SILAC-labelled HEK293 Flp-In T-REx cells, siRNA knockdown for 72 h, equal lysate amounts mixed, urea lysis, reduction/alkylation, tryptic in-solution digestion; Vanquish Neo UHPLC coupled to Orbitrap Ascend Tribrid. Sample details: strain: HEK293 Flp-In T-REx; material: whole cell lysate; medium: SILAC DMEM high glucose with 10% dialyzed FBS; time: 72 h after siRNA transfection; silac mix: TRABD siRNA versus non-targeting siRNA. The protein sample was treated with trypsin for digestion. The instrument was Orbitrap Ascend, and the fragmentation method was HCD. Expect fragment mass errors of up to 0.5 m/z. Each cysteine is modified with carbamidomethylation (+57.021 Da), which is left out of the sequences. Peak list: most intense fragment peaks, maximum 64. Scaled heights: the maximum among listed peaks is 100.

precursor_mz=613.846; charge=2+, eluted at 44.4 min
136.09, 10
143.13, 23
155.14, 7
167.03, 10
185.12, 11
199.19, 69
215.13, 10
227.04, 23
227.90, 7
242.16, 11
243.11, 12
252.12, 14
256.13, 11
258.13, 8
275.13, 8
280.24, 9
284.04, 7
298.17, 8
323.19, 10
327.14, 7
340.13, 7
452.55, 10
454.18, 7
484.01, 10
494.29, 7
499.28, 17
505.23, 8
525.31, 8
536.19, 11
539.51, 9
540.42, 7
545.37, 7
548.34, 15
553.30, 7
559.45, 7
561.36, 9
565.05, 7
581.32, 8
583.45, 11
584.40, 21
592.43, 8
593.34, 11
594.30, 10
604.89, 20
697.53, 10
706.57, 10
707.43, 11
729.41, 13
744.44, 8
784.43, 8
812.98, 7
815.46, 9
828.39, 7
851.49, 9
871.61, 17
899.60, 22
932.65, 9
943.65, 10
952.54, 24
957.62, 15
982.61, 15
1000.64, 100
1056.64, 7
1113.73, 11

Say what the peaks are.
y9 at 1000.64, a2 at 199.19, b2 at 227.04, y8 at 899.60, precursor-H2O²⁺ at 604.89, y9-H2O at 982.61, b9-H2O at 957.62, y2 at 252.12, y6 at 729.41, y10 at 1113.73, y3 at 323.19, y4 at 452.55, imm. Y at 136.09, y1 at 155.14

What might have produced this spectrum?
#1 ILTGLNYEAPK[+8.0142] (99%)